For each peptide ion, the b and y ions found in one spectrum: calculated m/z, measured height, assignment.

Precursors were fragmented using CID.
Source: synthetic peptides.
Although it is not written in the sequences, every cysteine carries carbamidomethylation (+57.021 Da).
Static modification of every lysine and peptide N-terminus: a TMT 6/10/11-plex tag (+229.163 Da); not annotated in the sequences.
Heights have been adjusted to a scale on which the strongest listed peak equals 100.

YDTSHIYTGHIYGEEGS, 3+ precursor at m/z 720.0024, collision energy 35
mz:292.114 int:2.9 "y3";
mz:417.203 int:51.4 "b5++";
mz:473.745 int:35.7 "b6++";
mz:478.178 int:4.3 "y5";
mz:508.260 int:15.7 "b2";
mz:555.277 int:15.7 "b7++";
mz:605.801 int:5.7 "b8++";
mz:606.762 int:4.3 "y11++";
mz:609.308 int:2.9 "b3";
mz:634.311 int:5.7 "b9++";
mz:641.241 int:14.3 "y6";
mz:663.304 int:1.4 "y12++";
mz:696.340 int:17.1 "b4";
mz:702.841 int:30.0 "b10++";
mz:754.325 int:2.9 "y7";
mz:759.383 int:71.4 "b11++";
mz:825.873 int:10.0 "y15++";
mz:833.399 int:14.3 "b5";
mz:840.915 int:87.1 "b12++";
mz:869.425 int:21.4 "b13++";
mz:933.947 int:100.0 "b14++";
mz:946.483 int:4.3 "b6";
mz:948.406 int:4.3 "y9";
mz:998.468 int:62.8 "b15++";
mz:1026.979 int:17.1 "b16++";
mz:1049.453 int:7.1 "y10";
mz:1109.547 int:2.9 "b7";
mz:1212.517 int:15.7 "y11";
mz:1267.616 int:1.4 "b9";
mz:1325.601 int:4.3 "y12"

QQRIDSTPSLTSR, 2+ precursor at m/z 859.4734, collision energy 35
mz:330.687 int:2.0 "y6++";
mz:358.229 int:6.0 "b1";
mz:363.199 int:2.0 "y3";
mz:381.211 int:1.0 "y7++";
mz:476.283 int:2.0 "y4";
mz:486.287 int:6.0 "b2";
mz:563.315 int:1.0 "y5";
mz:621.836 int:5.0 "b9++";
mz:642.388 int:9.0 "b3";
mz:660.367 int:13.0 "y6";
mz:678.378 int:6.0 "b10++";
mz:680.863 int:2.0 "y12++";
mz:728.901 int:6.0 "b11++";
mz:755.473 int:5.0 "b4";
mz:761.415 int:5.0 "y7";
mz:772.418 int:21.0 "b12++";
mz:848.447 int:62.0 "y8";
mz:870.500 int:100.0 "b5";
mz:957.531 int:4.0 "b6";
mz:963.474 int:7.0 "y9";
mz:1058.579 int:7.0 "b7";
mz:1076.558 int:10.0 "y10";
mz:1232.659 int:1.0 "y11";
mz:1242.664 int:2.0 "b9";
mz:1355.748 int:2.0 "b10";
mz:1456.796 int:2.0 "b11";
mz:1543.828 int:5.0 "b12"

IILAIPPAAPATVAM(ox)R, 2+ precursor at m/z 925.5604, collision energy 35
mz:343.254 int:4.0 "b1";
mz:456.338 int:7.0 "b2";
mz:569.422 int:10.0 "b3";
mz:640.460 int:39.0 "b4";
mz:641.353 int:7.0 "y13++";
mz:697.895 int:1.0 "y14++";
mz:753.544 int:100.0 "b5";
mz:754.437 int:20.0 "y15++";
mz:761.397 int:3.0 "y7";
mz:832.435 int:2.0 "y8";
mz:850.596 int:1.0 "b6";
mz:903.472 int:4.0 "y9";
mz:1000.524 int:3.0 "y10";
mz:1089.723 int:1.0 "b9";
mz:1097.577 int:94.0 "y11";
mz:1210.661 int:8.0 "y12";
mz:1281.698 int:5.0 "y13";
mz:1394.782 int:4.0 "y14";
mz:1507.866 int:4.0 "y15"

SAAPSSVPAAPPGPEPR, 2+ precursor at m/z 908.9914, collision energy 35
mz:272.172 int:6.0 "y2";
mz:317.202 int:10.0 "b1";
mz:388.239 int:27.0 "b2";
mz:459.276 int:53.0 "b3";
mz:498.267 int:2.0 "y4";
mz:555.289 int:4.0 "y5";
mz:556.329 int:2.0 "b4";
mz:643.361 int:5.0 "b5";
mz:652.341 int:5.0 "y6";
mz:715.375 int:1.0 "y15++";
mz:730.393 int:20.0 "b6";
mz:749.394 int:58.0 "y7";
mz:750.894 int:13.0 "y16++";
mz:820.431 int:6.0 "y8";
mz:829.462 int:53.0 "b7";
mz:891.468 int:6.0 "y9";
mz:926.514 int:1.0 "b8";
mz:988.521 int:86.0 "y10";
mz:997.552 int:10.0 "b9";
mz:1068.589 int:46.0 "b10";
mz:1087.589 int:9.0 "y11";
mz:1165.641 int:2.0 "b11";
mz:1174.621 int:6.0 "y12";
mz:1261.654 int:5.0 "y13";
mz:1262.694 int:3.0 "b12";
mz:1319.716 int:1.0 "b13";
mz:1358.706 int:100.0 "y14";
mz:1429.743 int:15.0 "y15";
mz:1500.781 int:10.0 "y16";
mz:1545.811 int:12.0 "b15";
mz:1642.864 int:1.0 "b16"